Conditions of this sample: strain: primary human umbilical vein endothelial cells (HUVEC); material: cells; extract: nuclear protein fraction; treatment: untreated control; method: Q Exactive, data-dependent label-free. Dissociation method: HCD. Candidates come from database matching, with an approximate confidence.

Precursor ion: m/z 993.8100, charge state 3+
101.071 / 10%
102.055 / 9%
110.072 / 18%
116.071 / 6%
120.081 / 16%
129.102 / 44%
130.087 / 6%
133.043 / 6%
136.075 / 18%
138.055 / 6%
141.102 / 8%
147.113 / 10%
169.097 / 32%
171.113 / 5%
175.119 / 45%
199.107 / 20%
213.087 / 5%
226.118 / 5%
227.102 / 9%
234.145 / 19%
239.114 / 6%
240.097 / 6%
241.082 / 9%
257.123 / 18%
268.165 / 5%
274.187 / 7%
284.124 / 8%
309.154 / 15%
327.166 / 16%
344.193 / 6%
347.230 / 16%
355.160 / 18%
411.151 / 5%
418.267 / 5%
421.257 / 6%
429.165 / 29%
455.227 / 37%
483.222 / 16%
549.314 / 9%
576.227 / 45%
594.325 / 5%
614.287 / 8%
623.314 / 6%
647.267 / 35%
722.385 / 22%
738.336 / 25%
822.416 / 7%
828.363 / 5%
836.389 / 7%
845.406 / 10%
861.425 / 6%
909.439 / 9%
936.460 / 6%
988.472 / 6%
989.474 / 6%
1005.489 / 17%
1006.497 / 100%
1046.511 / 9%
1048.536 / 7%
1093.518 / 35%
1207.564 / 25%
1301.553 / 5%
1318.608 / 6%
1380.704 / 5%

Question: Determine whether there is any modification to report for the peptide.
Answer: None.

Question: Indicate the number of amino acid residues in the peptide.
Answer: 28 residues.

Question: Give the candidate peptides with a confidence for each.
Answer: PAVPTQQPADPSTPEQQNSPSGSEQFVR (confidence 99%)

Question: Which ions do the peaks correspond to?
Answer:
immonium Q	101.071
immonium E	102.055
immonium F	120.081
a2	141.102
b2	169.097
internal-AV	171.113
y1	175.119
internal-PT	199.107
internal-DP	213.087
internal-QP	226.118
internal-PE	227.102
internal-QQ	257.123
b3	268.165
y2	274.187
internal-PAD	284.124
internal-PTQ-18	309.154
internal-PTQ	327.166
internal-PEQ	355.160
y3	421.257
y8^2+	455.227
internal-PEQQ	483.222
y4	549.314
b6	594.325
internal-PTQQPA	623.314
b7	722.385
y7	822.416
y15-18^2+	836.389
y15^2+	845.406
y8	909.439
b10-17	988.472
y9-17	989.474
b10	1005.489
y9	1006.497
y10	1093.518
y11	1207.564
y12-17	1318.608

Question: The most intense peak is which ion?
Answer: Ion y9 is the peak at m/z 1006.497: the last 9 residues (PSGSEQFVR), charge 1+.

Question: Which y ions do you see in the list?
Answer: y1, y2, y3, y4, y7, y8, y9, y10, y11 and y15.